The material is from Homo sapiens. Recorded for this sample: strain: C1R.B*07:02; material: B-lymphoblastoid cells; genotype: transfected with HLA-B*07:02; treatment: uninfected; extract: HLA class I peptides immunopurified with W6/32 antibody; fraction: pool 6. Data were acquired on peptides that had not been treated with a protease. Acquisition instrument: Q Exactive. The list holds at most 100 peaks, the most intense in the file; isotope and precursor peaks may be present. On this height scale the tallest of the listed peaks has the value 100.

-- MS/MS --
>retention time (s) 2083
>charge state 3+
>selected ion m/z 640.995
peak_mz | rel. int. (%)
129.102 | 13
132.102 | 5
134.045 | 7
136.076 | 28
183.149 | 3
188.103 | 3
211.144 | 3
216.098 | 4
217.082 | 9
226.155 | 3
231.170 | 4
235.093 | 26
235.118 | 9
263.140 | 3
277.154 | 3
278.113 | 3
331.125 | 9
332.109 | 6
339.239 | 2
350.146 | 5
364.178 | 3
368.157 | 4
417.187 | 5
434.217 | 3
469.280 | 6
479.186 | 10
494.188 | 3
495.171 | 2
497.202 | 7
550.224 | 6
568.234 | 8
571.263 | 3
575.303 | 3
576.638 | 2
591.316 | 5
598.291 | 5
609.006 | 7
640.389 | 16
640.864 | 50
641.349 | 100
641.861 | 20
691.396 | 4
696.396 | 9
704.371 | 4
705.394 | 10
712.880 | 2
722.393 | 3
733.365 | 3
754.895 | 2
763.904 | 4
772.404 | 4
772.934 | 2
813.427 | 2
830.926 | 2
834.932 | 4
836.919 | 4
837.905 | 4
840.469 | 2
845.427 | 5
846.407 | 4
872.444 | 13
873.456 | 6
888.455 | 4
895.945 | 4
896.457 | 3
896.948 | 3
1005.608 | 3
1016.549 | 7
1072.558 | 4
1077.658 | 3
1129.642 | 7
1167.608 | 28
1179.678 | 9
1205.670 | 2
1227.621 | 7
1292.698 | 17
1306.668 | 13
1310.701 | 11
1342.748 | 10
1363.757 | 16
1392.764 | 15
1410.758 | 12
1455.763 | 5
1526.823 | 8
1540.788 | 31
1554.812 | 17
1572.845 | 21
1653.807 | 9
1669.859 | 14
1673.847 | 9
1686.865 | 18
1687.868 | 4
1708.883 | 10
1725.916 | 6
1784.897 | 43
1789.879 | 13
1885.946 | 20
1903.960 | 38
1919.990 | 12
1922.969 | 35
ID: ETHEAKPLKLYVYNTD
ID confidence: 0.99
Chemical formula: C87H133N21O28 | Monoisotopic mass: 1919.9629 Da | Matched intensity: 31% | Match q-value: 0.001 | Source protein: Golgi reassembly-stacking protein 2 (GORASP2, Q9H8Y8) | Protein positions: 154-169 | Species: Homo sapiens | Observed mass: 1919.963 Da
What each peak is:
- 134.045: y1
- 136.076: Imm-Y
- 217.082: y2-H2O
- 235.093: y2
- 331.125: y3-H2O
- 332.109: y3-NH3
- 339.239: internal-KPL
- 350.146: b3-H2O
- 368.157: b3
- 479.186: b4-H2O
- 494.188: y4-H2O
- 495.171: y4-NH3
- 497.202: b4
- 550.224: b5-H2O
- 568.234: b5
- 696.396: b12-H2O(2+)
- 704.371: y12-NH3(2+)
- 705.394: b12(2+)
- 712.880: y12(2+)
- 834.932: b14-H2O(2+)
- 888.455: b8-H2O
- 1016.549: b9-H2O
- 1129.642: b10-H2O
- 1292.698: b11-H2O
- 1310.701: b11
- 1392.764: b12-NH3
- 1554.812: b13-H2O
- 1572.845: b13
- 1669.859: b14-NH3
- 1673.847: y14-NH3
- 1686.865: b14
- 1687.868: b14 iso1